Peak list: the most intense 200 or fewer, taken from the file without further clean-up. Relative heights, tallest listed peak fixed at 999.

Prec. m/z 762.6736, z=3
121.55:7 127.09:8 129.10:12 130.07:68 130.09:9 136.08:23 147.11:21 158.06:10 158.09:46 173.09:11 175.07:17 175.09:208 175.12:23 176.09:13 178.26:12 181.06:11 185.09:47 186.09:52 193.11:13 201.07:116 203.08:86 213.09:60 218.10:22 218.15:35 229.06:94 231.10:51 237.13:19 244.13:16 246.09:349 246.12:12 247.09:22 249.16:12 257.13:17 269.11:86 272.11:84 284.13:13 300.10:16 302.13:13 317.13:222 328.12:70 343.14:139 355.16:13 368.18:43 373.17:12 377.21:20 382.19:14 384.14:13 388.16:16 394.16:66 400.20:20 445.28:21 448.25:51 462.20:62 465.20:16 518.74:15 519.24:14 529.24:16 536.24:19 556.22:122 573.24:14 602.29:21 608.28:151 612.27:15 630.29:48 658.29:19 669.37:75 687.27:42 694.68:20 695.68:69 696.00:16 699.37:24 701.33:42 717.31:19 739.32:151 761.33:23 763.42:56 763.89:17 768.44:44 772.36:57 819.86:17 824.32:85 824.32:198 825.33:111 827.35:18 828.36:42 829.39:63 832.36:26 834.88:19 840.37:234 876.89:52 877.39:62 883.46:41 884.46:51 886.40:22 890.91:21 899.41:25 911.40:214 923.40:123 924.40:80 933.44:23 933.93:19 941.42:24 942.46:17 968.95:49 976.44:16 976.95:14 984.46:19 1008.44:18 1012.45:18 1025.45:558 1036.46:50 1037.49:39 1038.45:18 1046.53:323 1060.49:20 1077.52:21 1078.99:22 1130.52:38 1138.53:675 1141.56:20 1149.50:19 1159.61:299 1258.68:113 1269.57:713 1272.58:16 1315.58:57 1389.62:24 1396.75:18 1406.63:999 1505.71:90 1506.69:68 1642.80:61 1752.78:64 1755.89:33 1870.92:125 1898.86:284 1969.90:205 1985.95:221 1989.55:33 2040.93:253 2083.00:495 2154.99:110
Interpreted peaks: 175.12 = y1, 377.21 = y3, 448.25 = y4, 608.28 = y5, 739.32 = y6, 840.37 = y7, 911.40 = y8, 1025.45 = y9, 1138.53 = y10, 1269.57 = y11, 1406.63 = y12, 1505.71 = y13, 834.88 = y14^2, 899.41 = y15^2, 1898.86 = y16, 1969.90 = y17, 2040.93 = y18, 246.09 = b2, 317.13 = b3, 388.16 = b4, 158.09 = y1-NH3, 941.42 = y16-NH3^2, 976.44 = y17-H2O^2, 1012.45 = y18-NH3^2, 229.06 = b2-NH3, 300.10 = b3-NH3, 218.10 = a2, 173.09 = int. AT, 186.09 = int. NA, 213.09 = int. TE-H2O, 231.10 = int. TE, 237.13 = int. VH, 244.13 = int. AAT, 257.13 = int. NAA, 269.11 = int. HM, 284.13 = int. ATE-H2O, 302.13 = int. ATE, 368.18 = int. VHM, 373.17 = int. AATE, 382.19 = int. HML, 394.16 = int. TEY, 400.20 = int. YVH, 465.20 = int. ATEY, 529.24 = int. EYVH, 136.08 = imm(Y), 247.09 = b2 iso1, 976.95 = y17-H2O^2 iso1
Candidate peptides:
1. MNAATEYVHMLNATMC(+57.02)ATTR - 99%
PTMs: carbamidomethylation on C16
Molecular formula: C93H152N28O31S4
Theoretical neutral mass: 2285.0061 Da
Matched intensity: 53%
Cleavages seen: 17 of 19
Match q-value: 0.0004
From protein: serine--tRNA ligase (LOC113505465, A0A7E5WV00)
Protein's organism: Trichoplusia ni

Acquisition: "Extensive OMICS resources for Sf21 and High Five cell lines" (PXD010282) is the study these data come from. Species in the dataset: Spodoptera frugiperda and Trichoplusia ni. The sample: strain: High Five; material: cells; extract: tryptic peptides, high pH reversed-phase prefractionated; method: MaxQuant Andromeda peak list, HCD FTMS. The proteins had been digested by trypsin. Note that fragments of known charge are reported as if singly charged.